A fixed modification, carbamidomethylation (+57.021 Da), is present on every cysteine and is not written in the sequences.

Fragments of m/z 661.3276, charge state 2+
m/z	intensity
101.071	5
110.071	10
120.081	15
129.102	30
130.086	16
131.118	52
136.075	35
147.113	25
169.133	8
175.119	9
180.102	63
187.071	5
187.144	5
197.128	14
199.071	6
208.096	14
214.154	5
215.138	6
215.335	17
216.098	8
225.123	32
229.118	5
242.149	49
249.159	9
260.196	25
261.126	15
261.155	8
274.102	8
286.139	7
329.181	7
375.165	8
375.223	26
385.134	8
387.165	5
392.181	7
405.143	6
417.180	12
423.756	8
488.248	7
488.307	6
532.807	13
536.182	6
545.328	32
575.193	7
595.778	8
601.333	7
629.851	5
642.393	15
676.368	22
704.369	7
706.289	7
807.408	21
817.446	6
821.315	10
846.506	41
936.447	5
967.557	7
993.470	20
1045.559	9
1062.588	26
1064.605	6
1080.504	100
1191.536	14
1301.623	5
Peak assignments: 147.113 (y1 +K), 260.196 (y2 +L), 375.223 (y3 +D), 488.307 (y4 +L), 545.328 (y5 +G), 676.368 (y6 +M), 807.408 (y7 +M), 936.447 (y8 +E), 993.470 (y9 +G), 1080.504 (y10 +S), 242.149 (b2 +LQ), 329.181 (b3 +S), 129.102 (y1-H2O), 130.086 (y1-NH3), 1191.536 (y11-NH3), 595.778 (y11-H2O(2+)), 225.123 (b2-NH3), 214.154 (a2), 187.071 (int. GE), 216.098 (int. QS), 229.118 (int. LD), 274.102 (int. SGE), 286.139 (int. GLD), 405.143 (int. SGEM), 417.180 (int. MGLD), 101.071 (immonium Q)
Possible identities:
- LQSGEMMGLDLK [99%]
Chemical formula: C55H96N14O19S2
Calculated monoisotopic mass: 1320.6418 Da
Precursor mass error: -0.8 ppm
Backbone bonds with an ion: 10 of 11
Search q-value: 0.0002
Precursor neutral mass: 1320.641 Da
Stretches of unproven order: L1-Q2

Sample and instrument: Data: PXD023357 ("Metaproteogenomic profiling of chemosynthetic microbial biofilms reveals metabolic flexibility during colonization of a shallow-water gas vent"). Sample details: organism: microbial mat metagenome (Epsilon- and Gammaproteobacteria); material: filamentous microbial biofilm; setting: shallow-water marine gas vent, about 3 m depth; extract: total protein, Laemmli buffer and urea, in-gel trypsin digest; method: label-free nanoLC-MS/MS, C18, Q Exactive HF, data-dependent acquisition. Protein digestion was performed with trypsin.